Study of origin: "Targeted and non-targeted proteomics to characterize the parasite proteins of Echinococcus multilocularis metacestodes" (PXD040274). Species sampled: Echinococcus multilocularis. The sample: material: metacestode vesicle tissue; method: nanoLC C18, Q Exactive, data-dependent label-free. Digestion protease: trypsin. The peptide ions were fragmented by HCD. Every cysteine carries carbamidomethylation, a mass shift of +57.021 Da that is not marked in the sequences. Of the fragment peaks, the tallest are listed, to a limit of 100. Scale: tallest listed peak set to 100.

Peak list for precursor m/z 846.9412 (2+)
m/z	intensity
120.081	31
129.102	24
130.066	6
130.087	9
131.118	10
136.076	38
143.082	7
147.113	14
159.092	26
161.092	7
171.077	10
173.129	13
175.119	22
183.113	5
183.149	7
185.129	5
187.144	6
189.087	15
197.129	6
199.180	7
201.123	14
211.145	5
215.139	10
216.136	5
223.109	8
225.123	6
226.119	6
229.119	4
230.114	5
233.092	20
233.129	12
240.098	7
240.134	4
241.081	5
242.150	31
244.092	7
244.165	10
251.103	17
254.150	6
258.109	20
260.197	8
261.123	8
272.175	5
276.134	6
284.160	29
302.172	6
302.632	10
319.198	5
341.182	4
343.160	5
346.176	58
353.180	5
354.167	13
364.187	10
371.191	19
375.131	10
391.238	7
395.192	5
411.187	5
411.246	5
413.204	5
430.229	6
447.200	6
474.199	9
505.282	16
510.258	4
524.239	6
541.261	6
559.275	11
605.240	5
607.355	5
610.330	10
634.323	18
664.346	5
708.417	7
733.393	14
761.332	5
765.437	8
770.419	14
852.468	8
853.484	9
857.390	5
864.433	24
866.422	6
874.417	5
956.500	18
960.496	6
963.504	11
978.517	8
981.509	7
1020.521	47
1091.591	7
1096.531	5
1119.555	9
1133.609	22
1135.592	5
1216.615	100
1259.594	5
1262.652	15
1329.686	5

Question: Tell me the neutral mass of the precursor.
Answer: The neutral mass is 1691.868 Da, from (m/z − 1.00728) × 2.

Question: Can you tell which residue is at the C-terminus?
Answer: Residue: arginine (R).

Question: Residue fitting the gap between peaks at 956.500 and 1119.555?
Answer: Observed difference: 163.055. Matching residue: tyrosine (Y). Residue mass: 163.063.

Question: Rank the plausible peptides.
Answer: YSLLPYWYTLFAR
Probability: 0.99
Next best: nothing close

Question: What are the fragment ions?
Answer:
175.119 → y1+ +R
607.355 → y5+
770.419 → y6+ +Y
956.500 → y7+ +W
1119.555 → y8+ +Y
1216.615 → y9+ +P
1329.686 → y10+ +L
251.103 → b2+ +YS
364.187 → b3+ +L
233.092 → b2-H2O+
346.176 → b3-H2O+
223.109 → a2+
447.200 → internal PYW
120.081 → Imm-F
136.076 → Imm-Y
159.092 → Imm-W
Probable second peptide in the scan: STLQELGVMVENMIK (2+), giving y1+ 147.113, b2+ 189.087, y2+ 260.197, b3+ 302.172, y3+ 391.238, b4+ 430.229, y4+ 505.282, b5+ 559.275, y5+ 634.323, y6+ 733.393, y7+ 864.433, y8+ 963.504, y9+ 1020.521, y10+ 1133.609, y11+ 1262.652